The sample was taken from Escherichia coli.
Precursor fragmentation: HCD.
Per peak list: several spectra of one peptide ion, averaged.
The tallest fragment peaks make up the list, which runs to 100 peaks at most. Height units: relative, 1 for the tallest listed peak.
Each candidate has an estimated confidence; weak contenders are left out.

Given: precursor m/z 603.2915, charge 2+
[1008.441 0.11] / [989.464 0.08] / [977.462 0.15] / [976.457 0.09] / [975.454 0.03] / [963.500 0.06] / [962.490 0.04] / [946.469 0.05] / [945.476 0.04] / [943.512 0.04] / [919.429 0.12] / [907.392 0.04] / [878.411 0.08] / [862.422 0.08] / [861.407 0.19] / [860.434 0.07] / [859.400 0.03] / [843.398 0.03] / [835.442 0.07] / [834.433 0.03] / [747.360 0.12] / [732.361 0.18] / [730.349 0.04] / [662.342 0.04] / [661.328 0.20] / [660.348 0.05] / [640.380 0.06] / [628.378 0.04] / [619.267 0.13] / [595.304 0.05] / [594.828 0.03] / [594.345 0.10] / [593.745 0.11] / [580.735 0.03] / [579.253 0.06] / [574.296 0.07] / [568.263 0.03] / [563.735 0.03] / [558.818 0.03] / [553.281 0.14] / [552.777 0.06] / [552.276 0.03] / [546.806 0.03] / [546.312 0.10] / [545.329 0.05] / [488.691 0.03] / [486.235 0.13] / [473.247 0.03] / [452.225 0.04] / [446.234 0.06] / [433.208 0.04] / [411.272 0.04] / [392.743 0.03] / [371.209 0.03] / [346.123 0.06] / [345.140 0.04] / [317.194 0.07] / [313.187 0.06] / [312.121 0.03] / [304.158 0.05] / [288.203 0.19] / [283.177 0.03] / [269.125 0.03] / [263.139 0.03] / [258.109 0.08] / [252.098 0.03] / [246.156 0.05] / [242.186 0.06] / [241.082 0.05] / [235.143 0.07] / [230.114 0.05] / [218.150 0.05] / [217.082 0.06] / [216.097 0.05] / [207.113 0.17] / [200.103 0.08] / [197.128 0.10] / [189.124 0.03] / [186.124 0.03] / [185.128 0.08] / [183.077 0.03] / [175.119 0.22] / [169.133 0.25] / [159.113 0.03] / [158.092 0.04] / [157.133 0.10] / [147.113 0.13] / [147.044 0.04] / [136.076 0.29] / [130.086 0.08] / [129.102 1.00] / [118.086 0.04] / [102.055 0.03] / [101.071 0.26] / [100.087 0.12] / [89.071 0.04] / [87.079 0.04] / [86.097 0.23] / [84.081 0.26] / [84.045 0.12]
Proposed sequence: L[Dioxidation]AQEASQEAAR - 99%
Calculated mass: 1204.5684 Da
Matched intensity: 25%
Bond coverage: 9 of 10
Annotation:
- 175.119: y(1)
- 246.156: y(2)
- 317.194: y(3)
- 446.234: y(4)
- 574.296: y(5)
- 661.328: y(6)
- 732.361: y(7)
- 861.407: y(8)
- 989.464: y(9)
- 158.092: y(1)-NH3
- 843.398: y(8)-H2O
- 486.235: y(9)-H2O^2
- 118.086: a(1)
- 189.124: a(2)
- 84.045: imm(E-H2O)
- 86.097: imm(L/I)
- 101.071: imm(Q)
- 102.055: imm(E)
- 662.342: y(6) 13C
- 862.422: y(8) 13C